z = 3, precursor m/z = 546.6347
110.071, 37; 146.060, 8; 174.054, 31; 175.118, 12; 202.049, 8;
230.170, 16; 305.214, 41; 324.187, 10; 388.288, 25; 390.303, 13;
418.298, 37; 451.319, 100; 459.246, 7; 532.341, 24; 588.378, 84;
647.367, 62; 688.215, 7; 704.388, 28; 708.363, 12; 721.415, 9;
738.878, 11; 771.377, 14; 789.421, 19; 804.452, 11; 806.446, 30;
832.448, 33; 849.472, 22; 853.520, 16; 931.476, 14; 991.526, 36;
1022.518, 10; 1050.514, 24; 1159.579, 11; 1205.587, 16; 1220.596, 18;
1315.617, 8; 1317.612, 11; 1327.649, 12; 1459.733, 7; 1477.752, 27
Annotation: 451.319 = y1, 588.378 = y2, 806.446 = y3, 991.526 = y5, 1220.596 = y7, 418.298 = b1, 532.341 = b2, 647.367 = b3, 704.388 = b4, 832.448 = b5, 1050.514 = b6, 789.421 = y3-NH3, 459.246 = y4-NH3++, 390.303 = a1, 804.452 = a5, 1022.518 = a6, 110.071 = immonium H, 305.214 = whole tag
Possible sequences:
1. (tmtpro)-INDGQW(diox)HK(tmtpro) [good]
Elemental formula: C60[13C]14H114N16[15N]4O21
Error: +0.3 ppm
Explained intensity: 67%
Backbone bonds with an ion: 7 of 7
Protein match: Laminin subunit alpha-2 (Lama2, Q60675)
Taxon: Mus musculus
Observed mass: 1636.882 Da
Residues whose order the peaks leave open: none

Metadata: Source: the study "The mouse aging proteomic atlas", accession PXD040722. Species: Mus musculus. Experimental condition: strain: C57BL/6J; genotype: wild type; mixed in run: ages 6, 15, 24 and 30 months. The digesting enzyme was trypsin. Mass spectrometer: Orbitrap Fusion Lumos.